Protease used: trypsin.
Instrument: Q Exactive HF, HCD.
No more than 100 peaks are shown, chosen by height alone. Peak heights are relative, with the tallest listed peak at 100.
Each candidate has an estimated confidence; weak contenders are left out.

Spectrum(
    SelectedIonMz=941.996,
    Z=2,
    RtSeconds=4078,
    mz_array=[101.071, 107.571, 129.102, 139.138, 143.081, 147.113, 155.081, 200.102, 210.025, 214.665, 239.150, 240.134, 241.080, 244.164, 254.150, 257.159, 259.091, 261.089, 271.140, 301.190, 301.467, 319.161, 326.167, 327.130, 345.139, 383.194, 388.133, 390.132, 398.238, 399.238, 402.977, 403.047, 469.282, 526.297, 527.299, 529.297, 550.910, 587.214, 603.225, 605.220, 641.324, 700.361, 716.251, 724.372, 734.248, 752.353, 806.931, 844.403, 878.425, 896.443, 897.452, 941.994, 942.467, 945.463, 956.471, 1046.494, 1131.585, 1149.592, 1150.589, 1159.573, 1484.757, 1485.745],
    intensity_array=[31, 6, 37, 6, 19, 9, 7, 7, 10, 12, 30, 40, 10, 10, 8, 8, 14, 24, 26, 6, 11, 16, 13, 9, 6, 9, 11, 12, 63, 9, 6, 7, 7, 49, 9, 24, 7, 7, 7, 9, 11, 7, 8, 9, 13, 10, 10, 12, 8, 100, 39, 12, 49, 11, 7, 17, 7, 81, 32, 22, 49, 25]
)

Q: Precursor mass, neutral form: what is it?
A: 1881.977 Da, obtained as 2 × (m/z − 1.00728).

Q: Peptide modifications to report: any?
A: Modifications to report: none.

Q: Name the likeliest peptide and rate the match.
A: AAQKPDILTTGSGNPIGDK
Chance of being right: 99%

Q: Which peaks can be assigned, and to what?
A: 1484.76 (y15), 129.10 (y1-H2O), 101.07 (immonium Q), 271.14 (b3), 529.30 (y5), 143.08 (b2), 319.16 (y3), 941.99 (p(2+)), 945.46 (y10), 806.93 (y16(2+)), 383.19 (internal PIGD), 147.11 (y1), 700.36 (y7)